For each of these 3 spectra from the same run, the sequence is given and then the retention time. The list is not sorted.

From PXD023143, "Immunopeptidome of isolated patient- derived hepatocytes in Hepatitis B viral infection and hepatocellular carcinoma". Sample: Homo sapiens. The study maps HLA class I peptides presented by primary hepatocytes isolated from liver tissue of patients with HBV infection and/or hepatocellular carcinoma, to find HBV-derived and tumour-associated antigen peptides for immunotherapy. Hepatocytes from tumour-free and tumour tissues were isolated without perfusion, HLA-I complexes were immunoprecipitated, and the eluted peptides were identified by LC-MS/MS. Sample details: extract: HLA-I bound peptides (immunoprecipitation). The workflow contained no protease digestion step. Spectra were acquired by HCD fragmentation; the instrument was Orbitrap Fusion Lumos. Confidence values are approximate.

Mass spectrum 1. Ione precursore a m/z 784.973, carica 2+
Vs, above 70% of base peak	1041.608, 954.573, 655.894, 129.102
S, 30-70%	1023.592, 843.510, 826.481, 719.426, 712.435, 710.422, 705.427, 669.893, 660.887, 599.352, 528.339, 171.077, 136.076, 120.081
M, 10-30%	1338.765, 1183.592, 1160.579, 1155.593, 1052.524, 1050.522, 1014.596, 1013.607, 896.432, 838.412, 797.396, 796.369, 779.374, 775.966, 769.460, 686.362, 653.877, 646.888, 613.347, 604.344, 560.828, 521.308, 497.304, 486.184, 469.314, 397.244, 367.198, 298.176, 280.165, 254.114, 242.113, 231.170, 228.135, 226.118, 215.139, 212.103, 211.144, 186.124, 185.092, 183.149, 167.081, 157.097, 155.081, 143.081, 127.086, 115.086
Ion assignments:
| m/z | ion |
|---|---|
| 231.17 | y2 |
| 528.34 | y5 |
| 599.35 | b5 |
| 712.44 | b6 |
| 769.46 | b7 |
| 826.48 | b8 |
| 954.57 | b9 |
| 1041.61 | b10 |
| 521.31 | b10(2+) |
| 613.35 | b12(2+) |
| 1338.77 | b13 |
| 669.89 | b13(2+) |
| 719.43 | b14(2+) |
| 1023.59 | b10-H2O |
| 560.83 | b11-H2O(2+) |
| 604.34 | b12-H2O(2+) |
| 660.89 | b13-H2O(2+) |
| 710.42 | b14-H2O(2+) |
| 1013.61 | a10 |
| 775.97 | parent-H2O(2+) |
| 228.14 | internal LGG |
| 280.17 | internal PSI-H2O |
| 298.18 | internal PSI |
| 397.24 | internal PSIV |
Putative IDs:
* RVTLELGGKSPSIVL 99%
RT: 69.8 min

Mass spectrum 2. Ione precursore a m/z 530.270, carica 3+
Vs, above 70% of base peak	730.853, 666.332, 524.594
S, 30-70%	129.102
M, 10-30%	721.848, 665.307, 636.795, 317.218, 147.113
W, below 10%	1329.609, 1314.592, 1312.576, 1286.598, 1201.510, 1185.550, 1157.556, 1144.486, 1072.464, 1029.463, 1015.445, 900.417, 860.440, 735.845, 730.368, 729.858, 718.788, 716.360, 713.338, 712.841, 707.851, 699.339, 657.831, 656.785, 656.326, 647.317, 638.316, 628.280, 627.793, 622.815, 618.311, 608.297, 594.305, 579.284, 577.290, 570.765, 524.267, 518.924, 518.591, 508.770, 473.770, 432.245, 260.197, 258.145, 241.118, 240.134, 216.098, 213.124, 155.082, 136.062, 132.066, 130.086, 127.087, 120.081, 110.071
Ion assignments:
| m/z | ion |
|---|---|
| 147.11 | y1 |
| 260.20 | y2 |
| 317.22 | y3 |
| 432.25 | y4 |
| 618.31 | y6 |
| 860.44 | y8 |
| 508.77 | y9(2+) |
| 594.31 | y11(2+) |
| 622.82 | y12(2+) |
| 666.33 | y13(2+) |
| 730.85 | y14(2+) |
| 258.15 | b2 |
| 1157.56 | b11 |
| 579.28 | b11(2+) |
| 636.80 | b12(2+) |
| 1329.61 | b13 |
| 665.31 | b13(2+) |
| 721.85 | b14(2+) |
| 129.10 | y1-H2O |
| 130.09 | y1-NH3 |
| 240.13 | b2-H2O |
| 241.12 | b2-NH3 |
| 570.77 | b11-NH3(2+) |
| 627.79 | b12-H2O(2+) |
| 628.28 | b12-NH3(2+) |
| 1312.58 | b13-NH3 |
| 712.84 | b14-H2O(2+) |
| 713.34 | b14-NH3(2+) |
| 524.27 | parent-H2O(3+) |
| 524.59 | parent-NH3(3+) |
Putative IDs:
* KESGNGRELGEDGLK 99%
RT: 28.2 min

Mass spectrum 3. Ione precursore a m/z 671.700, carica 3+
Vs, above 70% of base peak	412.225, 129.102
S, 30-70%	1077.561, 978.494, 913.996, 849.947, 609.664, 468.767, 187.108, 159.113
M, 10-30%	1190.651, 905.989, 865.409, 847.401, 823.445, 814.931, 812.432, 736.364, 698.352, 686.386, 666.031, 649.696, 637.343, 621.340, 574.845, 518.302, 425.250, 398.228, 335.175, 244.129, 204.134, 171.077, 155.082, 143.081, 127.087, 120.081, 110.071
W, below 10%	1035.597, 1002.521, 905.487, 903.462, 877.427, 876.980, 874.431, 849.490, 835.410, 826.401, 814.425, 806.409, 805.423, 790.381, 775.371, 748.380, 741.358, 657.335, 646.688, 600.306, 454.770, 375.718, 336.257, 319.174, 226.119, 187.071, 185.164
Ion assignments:
| m/z | ion |
|---|---|
| 204.13 | y2 |
| 335.18 | y3 |
| 621.34 | y6 |
| 736.36 | y7 |
| 865.41 | y8 |
| 978.49 | y9 |
| 1077.56 | y10 |
| 1190.65 | y11 |
| 814.43 | y15(2+) |
| 849.95 | y16(2+) |
| 914.00 | y17(2+) |
| 609.66 | y17(3+) |
| 187.11 | b2 |
| 686.39 | b7 |
| 823.45 | b8 |
| 412.23 | b8(2+) |
| 468.77 | b9(2+) |
| 1035.60 | b10 |
| 518.30 | b10(2+) |
| 574.85 | b11(2+) |
| 905.49 | b17(2+) |
| 847.40 | y8-H2O |
| 159.11 | a2 |
| 110.07 | imm H |
| 814.93 | y15(2+)+i |
| 905.99 | b17(2+)+i |
Putative IDs:
* SVKAQTAHIVLEDGTKMKG 99%
RT: 39.7 min